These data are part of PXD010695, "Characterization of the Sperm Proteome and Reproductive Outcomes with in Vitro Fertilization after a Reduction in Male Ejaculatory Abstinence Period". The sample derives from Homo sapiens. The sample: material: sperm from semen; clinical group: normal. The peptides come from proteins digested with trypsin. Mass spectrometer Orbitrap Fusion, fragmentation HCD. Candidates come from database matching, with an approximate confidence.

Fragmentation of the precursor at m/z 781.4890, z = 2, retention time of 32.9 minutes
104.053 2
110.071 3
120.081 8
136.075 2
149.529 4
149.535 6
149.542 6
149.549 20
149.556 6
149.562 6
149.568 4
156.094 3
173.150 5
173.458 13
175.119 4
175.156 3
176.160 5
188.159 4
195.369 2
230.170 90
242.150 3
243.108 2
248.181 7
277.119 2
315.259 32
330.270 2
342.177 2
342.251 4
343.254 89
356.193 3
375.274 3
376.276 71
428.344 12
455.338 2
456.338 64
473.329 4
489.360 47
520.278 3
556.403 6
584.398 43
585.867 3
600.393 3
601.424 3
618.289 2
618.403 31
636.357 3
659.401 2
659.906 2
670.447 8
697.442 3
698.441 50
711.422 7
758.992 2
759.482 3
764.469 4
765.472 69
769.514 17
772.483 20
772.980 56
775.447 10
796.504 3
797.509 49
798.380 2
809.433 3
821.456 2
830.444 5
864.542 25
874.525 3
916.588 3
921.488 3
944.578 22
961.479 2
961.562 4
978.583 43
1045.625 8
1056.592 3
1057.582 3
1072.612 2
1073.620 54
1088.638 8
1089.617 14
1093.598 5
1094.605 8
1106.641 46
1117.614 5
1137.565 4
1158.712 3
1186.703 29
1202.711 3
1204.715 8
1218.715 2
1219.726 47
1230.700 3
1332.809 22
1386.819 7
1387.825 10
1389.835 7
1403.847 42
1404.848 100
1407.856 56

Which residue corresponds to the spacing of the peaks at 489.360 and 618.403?
The gap equals 129.043 and corresponds to glutamate (E), which has a residue mass of 129.043.

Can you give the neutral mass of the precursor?
Take the m/z, subtract 1.00728, multiply what remains by 2, and you get 1560.963 Da.

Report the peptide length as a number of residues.
It has 9 residues.

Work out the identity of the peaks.
376.276 = y1+ +K[+229.1629]; 489.360 = y2+ +I; 618.403 = y3+ +E; 765.472 = y4+ +F; 864.542 = y5+ +V; 978.583 = y6+ +N; 1106.641 = y7+ +Q; 1219.726 = y8+ +I; 343.254 = b1+ +[+229.1629]-L; 456.338 = b2+ +I; 584.398 = b3+ +Q; 698.441 = b4+ +N; 797.509 = b5+ +V; 944.578 = b6+ +F; 1073.620 = b7+ +E; 1186.703 = b8+ +I; 600.393 = y3-H2O+; 961.562 = y6-NH3+; 1088.638 = y7-H2O+; 1089.617 = y7-NH3+; 1056.592 = b7-NH3+; 315.259 = a1+; 428.344 = a2+; 556.403 = a3+; 670.447 = a4+; 769.514 = a5+; 916.588 = a6+; 1045.625 = a7+; 1158.712 = a8+; 772.483 = p-H2O++; 772.980 = p-NH3++; 242.150 = int(IQ); 243.108 = int(QN); 277.119 = int(FE); 342.177 = int(QNV); 356.193 = int(IQN); 120.081 = Imm-F; 230.170 = whole tag

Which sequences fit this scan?
[+229.1629]-LIQNVFEIK[+229.1629] 99%

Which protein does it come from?
Exocyst complex component 5 (EXOC5, O00471), residues 275 to 283.

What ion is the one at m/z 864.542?
The ion y5+ accounts for m/z 864.542: the last 5 residues (VFEIK), charge 1+.

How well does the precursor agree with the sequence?
Compared with the calculated m/z (781.4895), the error amounts to -0.7 ppm.